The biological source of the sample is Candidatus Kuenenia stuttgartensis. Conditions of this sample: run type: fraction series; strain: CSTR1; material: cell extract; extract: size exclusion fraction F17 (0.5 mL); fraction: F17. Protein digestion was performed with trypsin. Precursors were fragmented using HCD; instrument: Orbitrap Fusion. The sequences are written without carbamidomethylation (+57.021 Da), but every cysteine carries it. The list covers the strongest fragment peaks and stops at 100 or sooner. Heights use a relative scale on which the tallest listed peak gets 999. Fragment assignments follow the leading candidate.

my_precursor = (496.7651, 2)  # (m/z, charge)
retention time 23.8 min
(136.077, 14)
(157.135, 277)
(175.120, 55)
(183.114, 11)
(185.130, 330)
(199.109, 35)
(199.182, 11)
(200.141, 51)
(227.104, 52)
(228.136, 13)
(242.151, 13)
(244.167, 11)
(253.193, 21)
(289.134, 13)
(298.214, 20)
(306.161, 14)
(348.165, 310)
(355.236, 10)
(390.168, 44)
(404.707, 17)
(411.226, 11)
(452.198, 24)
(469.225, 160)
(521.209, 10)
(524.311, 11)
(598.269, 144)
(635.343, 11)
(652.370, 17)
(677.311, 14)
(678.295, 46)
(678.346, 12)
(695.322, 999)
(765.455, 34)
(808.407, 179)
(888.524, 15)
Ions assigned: 175.12 -> y1; 306.16 -> y2; 469.23 -> y3; 598.27 -> y4; 695.32 -> y5; 348.17 -> y5++; 808.41 -> y6; 404.71 -> y6++; 185.13 -> b2; 298.21 -> b3; 524.31 -> b5; 289.13 -> y2-NH3; 452.20 -> y3-NH3; 677.31 -> y5-H2O; 678.30 -> y5-NH3; 157.14 -> a2; 199.11 -> internal-PE-CO; 227.10 -> internal-PE; 390.17 -> internal-PEY; 521.21 -> internal-PEYM; 136.08 -> imm. Y
Top hit: ALLPEYMR [near certain, 99%]
Mods: none | Theoretical neutral mass: 991.5161 Da | Mass error: -0.4 ppm | Cleavages seen: 6 of 7 | Protein: Chaperone protein HtpG (HtpG, Q1PZN3) | Location: 303-310 | Measured neutral mass: 991.516 Da | Residues the ladder does not order: A1-L2